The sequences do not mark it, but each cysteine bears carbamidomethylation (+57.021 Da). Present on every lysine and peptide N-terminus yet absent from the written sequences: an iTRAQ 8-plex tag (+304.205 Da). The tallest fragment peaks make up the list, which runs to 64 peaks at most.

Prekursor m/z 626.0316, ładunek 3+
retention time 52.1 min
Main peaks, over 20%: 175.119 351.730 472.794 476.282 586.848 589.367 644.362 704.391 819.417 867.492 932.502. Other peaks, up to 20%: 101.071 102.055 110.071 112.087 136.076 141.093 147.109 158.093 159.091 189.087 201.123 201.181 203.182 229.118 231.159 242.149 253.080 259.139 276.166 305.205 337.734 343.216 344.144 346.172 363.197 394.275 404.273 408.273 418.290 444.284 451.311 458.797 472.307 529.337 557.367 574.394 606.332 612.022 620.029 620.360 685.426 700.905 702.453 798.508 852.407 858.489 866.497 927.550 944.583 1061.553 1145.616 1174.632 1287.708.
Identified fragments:
- b8^2, 644.362
- b5^2, 472.794
- y5, 589.367
- y1, 175.119
- b7^2, 586.848
- y7, 819.417
- y6, 704.391
- b3^2, 351.730
- y8, 932.502
- y4, 476.282
- p-NH3^3, 620.360
- b3-NH3, 685.426
- y3, 363.197
- b9^2, 700.905
- y9, 1061.553
- b6^2, 529.337
- b4^2, 408.273
- b1^2, 231.159
- p-H2O^3, 620.029
- y1-NH3, 158.093
- b3, 702.453
- b2-NH3, 557.367
- LDD internal, 344.144
- y3-NH3, 346.172
- b5, 944.583
- b8, 1287.708
- y2-NH3, 259.139
- imm E, 102.055
- imm Q, 101.071
- ST internal, 189.087
- imm R-NH3, 112.087
- b2, 574.394
- b3-NH3^2, 343.216
- y10, 1174.632
- b4-NH3, 798.508
- y2, 276.166
- b5-NH3, 927.550
- LQ internal, 242.149
- IS internal, 201.123
- LD internal, 229.118
Top candidate: RLQIELDDLISTR
Reliability: very strong
Molecular formula: C74[13C]7H142N23[15N]O26 | Calculated monoisotopic mass: 1875.0732 Da | Intensity explained: 75% | Bonds covered: 12 of 12 | Protein: Putative myosin heavy chain, non-muscle-like (C7M84_023302, A0A3R7MQU7) | Protein positions: 1037-1049 | Neutral mass: 1875.073 Da | Stretches of unproven order: none

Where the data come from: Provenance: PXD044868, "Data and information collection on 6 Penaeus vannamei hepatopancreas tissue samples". Sample organism: Penaeus vannamei. Conditions of this sample: material: hepatopancreas; treatment: white spot syndrome virus infection; time: 12 h post infection. Digestion was done with trypsin. The experiment used Q Exactive HF as its mass spectrometer.